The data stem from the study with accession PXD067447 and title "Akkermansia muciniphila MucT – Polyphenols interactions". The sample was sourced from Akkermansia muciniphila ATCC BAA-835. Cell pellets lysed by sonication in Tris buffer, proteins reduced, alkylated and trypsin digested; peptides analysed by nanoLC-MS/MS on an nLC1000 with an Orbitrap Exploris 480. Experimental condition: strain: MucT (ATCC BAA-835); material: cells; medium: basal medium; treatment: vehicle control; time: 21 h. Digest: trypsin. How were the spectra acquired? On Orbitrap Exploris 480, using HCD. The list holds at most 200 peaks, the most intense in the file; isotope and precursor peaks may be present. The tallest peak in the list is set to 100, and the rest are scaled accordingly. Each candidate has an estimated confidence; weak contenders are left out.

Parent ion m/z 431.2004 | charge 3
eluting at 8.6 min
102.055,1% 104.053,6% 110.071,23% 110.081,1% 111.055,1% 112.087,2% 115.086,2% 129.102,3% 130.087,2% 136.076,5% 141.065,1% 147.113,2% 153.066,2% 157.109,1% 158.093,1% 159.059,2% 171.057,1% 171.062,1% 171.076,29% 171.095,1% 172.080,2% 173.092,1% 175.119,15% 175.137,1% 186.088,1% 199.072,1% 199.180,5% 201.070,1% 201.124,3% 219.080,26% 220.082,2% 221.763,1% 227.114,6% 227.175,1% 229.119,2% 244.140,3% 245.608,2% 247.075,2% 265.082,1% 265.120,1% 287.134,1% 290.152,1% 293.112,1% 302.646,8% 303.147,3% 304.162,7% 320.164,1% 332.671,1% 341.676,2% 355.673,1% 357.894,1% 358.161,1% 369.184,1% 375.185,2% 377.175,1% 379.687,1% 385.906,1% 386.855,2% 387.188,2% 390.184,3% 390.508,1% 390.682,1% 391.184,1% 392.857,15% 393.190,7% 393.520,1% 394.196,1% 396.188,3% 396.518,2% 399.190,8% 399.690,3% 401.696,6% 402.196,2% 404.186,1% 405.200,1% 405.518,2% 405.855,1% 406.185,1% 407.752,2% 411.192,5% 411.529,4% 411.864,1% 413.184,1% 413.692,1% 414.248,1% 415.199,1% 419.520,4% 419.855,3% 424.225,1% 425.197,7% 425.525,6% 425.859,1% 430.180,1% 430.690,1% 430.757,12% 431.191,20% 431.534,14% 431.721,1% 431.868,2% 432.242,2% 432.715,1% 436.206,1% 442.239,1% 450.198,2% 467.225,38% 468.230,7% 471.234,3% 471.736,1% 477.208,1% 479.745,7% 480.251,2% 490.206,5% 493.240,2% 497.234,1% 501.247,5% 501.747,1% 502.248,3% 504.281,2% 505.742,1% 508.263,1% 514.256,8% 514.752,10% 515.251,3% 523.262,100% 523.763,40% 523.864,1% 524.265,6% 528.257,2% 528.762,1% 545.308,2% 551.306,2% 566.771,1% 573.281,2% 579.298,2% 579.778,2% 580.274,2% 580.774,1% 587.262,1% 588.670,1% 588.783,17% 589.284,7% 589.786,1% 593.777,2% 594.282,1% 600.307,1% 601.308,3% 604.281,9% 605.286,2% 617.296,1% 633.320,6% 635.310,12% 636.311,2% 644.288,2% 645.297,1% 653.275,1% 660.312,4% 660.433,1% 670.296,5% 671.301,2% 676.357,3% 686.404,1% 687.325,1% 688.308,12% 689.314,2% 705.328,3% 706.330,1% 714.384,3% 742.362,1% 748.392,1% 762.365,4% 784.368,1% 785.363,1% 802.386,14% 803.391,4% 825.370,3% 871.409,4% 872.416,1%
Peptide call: DMSRPTHYER - 0.99
PTMs: none
Molecular formula: C53H82N18O18S
Explained intensity: 63%
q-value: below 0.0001
Measured neutral mass: 1290.579 Da
Explained peaks: 175.119 y1, 304.162 y2, 467.225 y3, 604.281 y4, 302.646 y4(2+), 705.328 y5, 802.386 y6, 401.696 y6(2+), 479.745 y7(2+), 320.164 y7(3+), 523.262 y8(2+), 588.783 y9(2+), 392.857 y9(3+), 247.075 b2, 490.206 b4, 245.608 b4(2+), 587.262 b5, 688.308 b6, 825.370 b7, 413.184 b7(2+), 157.109 y1-18, 158.093 y1-17, 287.134 y2-17, 450.198 y3-17, 687.325 y5-18, 784.368 y6-18, 471.234 y7-17(2+), 514.256 y8-18(2+), 514.752 y8-17(2+), 579.778 y9-18(2+), 580.274 y9-17(2+), 670.296 b6-18, 404.186 b7-18(2+), 219.080 a2, 660.312 a6, 425.197 p-18(3+), 425.525 p-17(3+), 244.140 int(SR), 265.120 int(YE-28), 293.112 int(YE), 442.239 int(SRPT), 102.055 immonium E, 104.053 immonium M, 110.071 immonium H, 112.087 immonium R-17, 136.076 immonium Y, 220.082 a2 isotope, 303.147 y4(2+) isotope, 393.190 y9(3+) isotope, 402.196 y6(2+) isotope, 425.859 p-17(3+) isotope, 468.230 y3 isotope, 471.736 y7-17(2+) isotope, 480.251 y7(2+) isotope, 515.251 y8-17(2+) isotope, 523.763 y8(2+) isotope, 524.265 y8(2+) 2nd isotope, 580.774 y9-17(2+) isotope, 589.284 y9(2+) isotope, 589.786 y9(2+) 2nd isotope, 605.286 y4 isotope, 671.301 b6-18 isotope, 689.314 b6 isotope, 706.330 y5 isotope, 803.391 y6 isotope